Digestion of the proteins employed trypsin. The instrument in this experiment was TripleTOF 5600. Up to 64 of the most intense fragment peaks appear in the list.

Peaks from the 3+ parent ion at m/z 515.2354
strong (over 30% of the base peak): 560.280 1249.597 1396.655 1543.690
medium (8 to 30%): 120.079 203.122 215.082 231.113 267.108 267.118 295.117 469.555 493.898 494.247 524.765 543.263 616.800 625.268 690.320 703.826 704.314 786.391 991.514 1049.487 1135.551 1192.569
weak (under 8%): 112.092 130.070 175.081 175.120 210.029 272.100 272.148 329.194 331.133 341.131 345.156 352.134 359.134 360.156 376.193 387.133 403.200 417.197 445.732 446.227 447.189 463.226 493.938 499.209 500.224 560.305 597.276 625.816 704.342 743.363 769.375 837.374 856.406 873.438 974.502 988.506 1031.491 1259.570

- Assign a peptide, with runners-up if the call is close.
  M[Oxidation]FGGSGTSSRPSSNR (99%)

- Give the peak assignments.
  {"y1+": 175.120, "y3+": 376.193, "y4+": 463.226, "y5+": 560.280, "y8++": 445.732, "y9+": 991.514, "y10++": 524.765, "y11+": 1135.551, "y12+": 1192.569, "y13+": 1249.597, "y14+": 1396.655, "b2+": 295.117, "b3+": 352.134, "y5-NH3+": 543.263, "y7-NH3+": 786.391, "y8-NH3+": 873.438, "y10-NH3+": 1031.491, "y13-NH3++": 616.800, "y14-NH3++": 690.320, "b2-CH4SO+": 231.113, "b4-CH4SO+": 345.156, "a2+": 267.118, "p+": 1543.690, "imm F": 120.079}

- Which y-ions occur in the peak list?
  y1, y3, y4, y5, y8, y9, y10, y11, y12, y13 and y14.

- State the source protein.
  Vimentin (Vim, P20152), residues 14 to 28.